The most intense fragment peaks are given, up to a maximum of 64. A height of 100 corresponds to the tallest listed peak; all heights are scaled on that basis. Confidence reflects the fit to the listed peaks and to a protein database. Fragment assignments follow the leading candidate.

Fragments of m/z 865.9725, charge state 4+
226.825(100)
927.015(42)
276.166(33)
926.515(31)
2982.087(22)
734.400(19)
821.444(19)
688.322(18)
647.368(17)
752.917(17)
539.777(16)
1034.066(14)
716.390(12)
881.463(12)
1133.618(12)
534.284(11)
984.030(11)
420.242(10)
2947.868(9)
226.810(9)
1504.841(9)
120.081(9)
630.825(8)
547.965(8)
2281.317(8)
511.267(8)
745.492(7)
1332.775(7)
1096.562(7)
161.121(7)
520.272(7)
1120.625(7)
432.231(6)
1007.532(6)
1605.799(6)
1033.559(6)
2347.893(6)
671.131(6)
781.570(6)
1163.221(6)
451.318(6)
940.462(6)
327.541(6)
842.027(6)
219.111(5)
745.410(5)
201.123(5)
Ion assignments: 276.17: y(2) +TR; 688.32: y(6); 1120.63: y(7) +K[TMTpro]; 1332.78: y(9) +IV; 1504.84: y(11) +GD; 752.92: y(11)^2; 821.44: y(12)^2 +H; 547.97: y(12)^3; 926.52: y(14)^2 +PL; 984.03: y(15)^2 +D; 1033.56: y(16)^2 +V; 1133.62: y(18)^2 +TV; 420.24: b(1) +[TMTpro]-D; 534.28: b(2) +N; 647.37: b(3) +I; 734.40: b(4) +S; 881.46: b(5) +F; 1096.56: b(8) +GTG; 1007.53: b(17)^2; 716.39: b(4)-H2O; 201.12: internal IS; 120.08: imm. F; 927.02: y(14)^2 13C; 1034.07: y(16)^2 13C
Sequence: [TMTpro]-DNISFGTGVTVVDPLHGDIVK[TMTpro]PAEDTR
Assignment confidence: confident, 99%
Chemical formula: C140[13C]14H248N36[15N]4O49
Mass error: +3.3 ppm
Matched intensity: 56%
Backbone bonds with an ion: 17 of 26
Neutral mass: 3459.861 Da
Order taken from the database: G6-G8, T10-V11, P14-L15, I19-V20, P22-D25, T26-R27

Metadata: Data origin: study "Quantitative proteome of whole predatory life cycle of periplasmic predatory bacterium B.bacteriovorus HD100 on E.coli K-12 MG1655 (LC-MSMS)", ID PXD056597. The biological source of the sample is Bdellovibrio bacteriovorus HD100. Digestion of the proteins employed trypsin. Measured on Orbitrap Fusion Lumos.